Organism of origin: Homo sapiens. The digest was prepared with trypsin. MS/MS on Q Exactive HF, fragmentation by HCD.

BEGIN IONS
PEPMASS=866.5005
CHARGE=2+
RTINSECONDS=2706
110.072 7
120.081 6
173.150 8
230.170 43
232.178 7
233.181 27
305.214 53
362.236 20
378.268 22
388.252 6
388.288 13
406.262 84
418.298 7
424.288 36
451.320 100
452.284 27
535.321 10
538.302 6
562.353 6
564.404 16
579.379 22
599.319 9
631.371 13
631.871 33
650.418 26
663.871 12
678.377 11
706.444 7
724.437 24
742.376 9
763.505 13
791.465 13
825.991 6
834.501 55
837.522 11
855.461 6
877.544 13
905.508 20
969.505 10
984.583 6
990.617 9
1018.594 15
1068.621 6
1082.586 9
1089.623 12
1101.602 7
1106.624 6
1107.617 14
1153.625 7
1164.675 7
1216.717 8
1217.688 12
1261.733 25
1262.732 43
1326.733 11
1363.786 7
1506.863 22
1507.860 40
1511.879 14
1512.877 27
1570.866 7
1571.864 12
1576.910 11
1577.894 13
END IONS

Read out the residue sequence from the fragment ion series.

Precursor (2+) at m/z 866.5005: neutral mass 1730.986 Da.

Here is the y series, read from the C-terminus and starting from water plus a proton (19.018):
y1 451.320: +432.302 = K(+304.21)
y2 579.379: +128.059 = Q
y3 650.418: +71.039 = A
y4 763.505: +113.087 = L/I
y5 877.544: +114.039 = N
Gap from the last y ion to MH+: 854.45 = residues not identified by this step

The b series is read from the N-terminus and starts from a proton (1.007):
b1 452.284: +451.277 = F with the terminal +304.21
b2 599.319: +147.035 = M(+15.99)
b3 742.376: +143.057 = E(+14.02)
b4 855.461: +113.085 = L/I
b5 969.505: +114.044 = N
b6 1082.586: +113.081 = L/I
b7 1153.625: +71.039 = A
MH+ - H2O - last b ion: 560.36 = a gap that may be K(+304.21) + Q (this step gives no order)

The peptide assignment is (+304.21)-FM(+15.99)E(+14.02)LNLAQK(+304.21), for which the calculated mass is 1730.989 Da. The masses do not tell L from I, so that choice is not read from the ladders.

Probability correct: 0.90
Fragment matches: y_1+ = 451.32 | prec-CH4SO++ = 834.50 | intact tag = 305.21 | a_1+ = 424.29 | b_1+ = 452.28 | y_3+ = 650.42 | y_2+ = 579.38 | b_5-CH4SO+ = 905.51 | b_6-CH4SO+ = 1018.59 | y_4+ = 763.51 | b_4-CH4SO+ = 791.47 | y_5+ = 877.54 | b_8-CH4SO+ = 1217.69 | b_7-CH4SO+ = 1089.62 | b_3-CH4SO+ = 678.38 | b_5+ = 969.51 | b_2-CH4SO+ = 535.32 | b_3+ = 742.38 | b_2+ = 599.32 | b_6+ = 1082.59 | y_8-CH4SO+ = 1216.72 | b_7+ = 1153.63 | y_2-NH3+ = 562.35 | imm F = 120.08 | b_4+ = 855.46